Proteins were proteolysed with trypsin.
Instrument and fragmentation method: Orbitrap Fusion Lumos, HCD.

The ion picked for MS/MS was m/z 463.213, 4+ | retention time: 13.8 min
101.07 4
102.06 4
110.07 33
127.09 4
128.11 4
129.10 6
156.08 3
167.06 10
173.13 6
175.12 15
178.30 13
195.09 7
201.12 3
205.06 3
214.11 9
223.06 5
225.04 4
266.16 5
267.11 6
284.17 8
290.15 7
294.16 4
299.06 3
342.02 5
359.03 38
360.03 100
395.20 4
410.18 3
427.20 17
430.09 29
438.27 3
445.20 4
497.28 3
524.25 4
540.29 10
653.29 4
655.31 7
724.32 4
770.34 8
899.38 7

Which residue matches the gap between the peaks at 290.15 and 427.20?
The observed gap, 137.05, agrees with the residue mass of histidine (H), 137.06.

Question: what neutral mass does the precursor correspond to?
With 1.00728 as the proton mass, (m/z − 1.00728) × 4 = 1848.823 Da.

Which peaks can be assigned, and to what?
175.12 = y1, 290.15 = y2, 427.20 = y3, 214.11 = y3²⁺, 540.29 = y4, 655.31 = y5, 770.34 = y6, 899.38 = y7, 201.12 = b2, 410.18 = y3-NH3, 173.13 = a2, 294.16 = GVH internal, 395.20 = TGVH internal, 101.07 = immonium Q, 102.06 = immonium E, 110.07 = immonium H

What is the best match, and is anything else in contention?
VTGVHEEAQEDDIHDR
Certainty: secure

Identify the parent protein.
RNA-binding protein 8A (O3P69_002093, A0AAW0V6V1), residues 76 to 91.

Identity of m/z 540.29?
The ion at m/z 540.29 is y4, corresponding to the last 4 residues (IHDR), charge 1+.